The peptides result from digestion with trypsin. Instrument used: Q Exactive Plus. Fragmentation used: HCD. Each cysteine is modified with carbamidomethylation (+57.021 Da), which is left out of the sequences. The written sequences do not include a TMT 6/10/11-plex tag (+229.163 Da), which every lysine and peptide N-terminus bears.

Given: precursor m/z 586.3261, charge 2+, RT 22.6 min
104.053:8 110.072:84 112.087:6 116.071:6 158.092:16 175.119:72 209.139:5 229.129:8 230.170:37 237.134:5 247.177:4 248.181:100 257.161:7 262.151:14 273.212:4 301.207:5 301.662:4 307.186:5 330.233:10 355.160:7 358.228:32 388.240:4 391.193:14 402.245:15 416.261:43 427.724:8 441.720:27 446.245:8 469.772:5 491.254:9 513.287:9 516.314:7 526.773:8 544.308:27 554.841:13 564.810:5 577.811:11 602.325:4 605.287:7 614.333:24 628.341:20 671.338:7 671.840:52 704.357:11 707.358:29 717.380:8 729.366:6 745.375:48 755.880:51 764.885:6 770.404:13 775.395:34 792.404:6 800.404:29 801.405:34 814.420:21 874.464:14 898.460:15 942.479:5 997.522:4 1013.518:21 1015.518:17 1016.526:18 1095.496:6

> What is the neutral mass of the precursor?
Subtract 1.00728 from the m/z and multiply the result by 2: 1170.638 Da.

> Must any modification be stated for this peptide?
No modification to report.

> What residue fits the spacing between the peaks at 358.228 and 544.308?
The difference is 186.080, which corresponds to tryptophan (W), residue mass 186.079.

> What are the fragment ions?
immonium R-NH3 (112.087) | y1-NH3 (158.092) | y1 (175.119) | cleaved tag (230.170) | y2-NH3 (257.161) | a1 (330.233) | int PEQ (355.160) | b1 (358.228) | y3 (402.245) | a2 (516.314) | b2 (544.308) | parent-NH3(2+) (577.811) | y5 (628.341) | b4 (770.404) | y6 (814.420) | b5 (898.460) | b6 (997.522)

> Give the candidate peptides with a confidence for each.
- QWPEQVR [high, 98%]

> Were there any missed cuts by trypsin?
The peptide contains none.

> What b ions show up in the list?
b1, b2, b4, b5 and b6.